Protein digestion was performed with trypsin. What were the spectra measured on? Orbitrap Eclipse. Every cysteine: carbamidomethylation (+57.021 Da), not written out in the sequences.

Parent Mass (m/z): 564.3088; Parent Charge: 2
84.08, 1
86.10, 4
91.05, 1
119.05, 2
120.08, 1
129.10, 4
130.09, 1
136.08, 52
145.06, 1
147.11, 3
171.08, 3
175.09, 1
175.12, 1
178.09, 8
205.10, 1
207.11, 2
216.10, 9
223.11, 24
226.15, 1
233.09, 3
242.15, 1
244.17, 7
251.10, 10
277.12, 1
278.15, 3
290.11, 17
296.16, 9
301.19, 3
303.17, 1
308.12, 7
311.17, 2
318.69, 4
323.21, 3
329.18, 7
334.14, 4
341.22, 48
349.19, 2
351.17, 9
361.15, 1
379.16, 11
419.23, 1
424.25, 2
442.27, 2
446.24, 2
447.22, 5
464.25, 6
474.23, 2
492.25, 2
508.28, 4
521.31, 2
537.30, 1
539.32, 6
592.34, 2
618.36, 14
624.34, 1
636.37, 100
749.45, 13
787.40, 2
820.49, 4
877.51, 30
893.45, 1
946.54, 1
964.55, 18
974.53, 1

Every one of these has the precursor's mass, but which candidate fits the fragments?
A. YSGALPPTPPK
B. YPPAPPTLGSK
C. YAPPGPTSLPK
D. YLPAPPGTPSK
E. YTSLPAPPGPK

Candidate A: YSGALPPTPPK. Looking at matched b and y ions, we get 16 for A, 2 for B, 3 for C, 2 for D and 4 for E.

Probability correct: 99%
Annotation: 636.37 (y6) | 136.08 (imm Y) | 341.22 (y3) | 877.51 (y9) | 223.11 (a2) | 964.55 (y10) | 290.11 (b3-H2O) | 618.36 (y6-H2O) | 749.45 (y7) | 379.16 (b4) | 251.10 (b2) | 351.17 (a4) | 296.16 (internal PPT) | 216.10 (internal SGA) | 308.12 (b3) | 244.17 (y2) | 329.18 (internal SGAL) | 464.25 (a5) | 539.32 (y5) | 318.69 (y6++) | 86.10 (imm L/I) | 820.49 (y8) | 129.10 (y1-H2O) | 233.09 (b2-H2O) | 323.21 (y3-H2O) | 147.11 (y1) | 278.15 (internal PPT-H2O) | 492.25 (b5) | 442.27 (y4) | 424.25 (y4-H2O) | 787.40 (b8) | 474.23 (b5-H2O) | 521.31 (y5-H2O) | 242.15 (internal GAL) | 226.15 (y2-H2O) | 361.15 (b4-H2O) | 946.54 (y10-H2O) | 84.08 (imm K-NH3) | 130.09 (y1-NH3) | 145.06 (internal SG)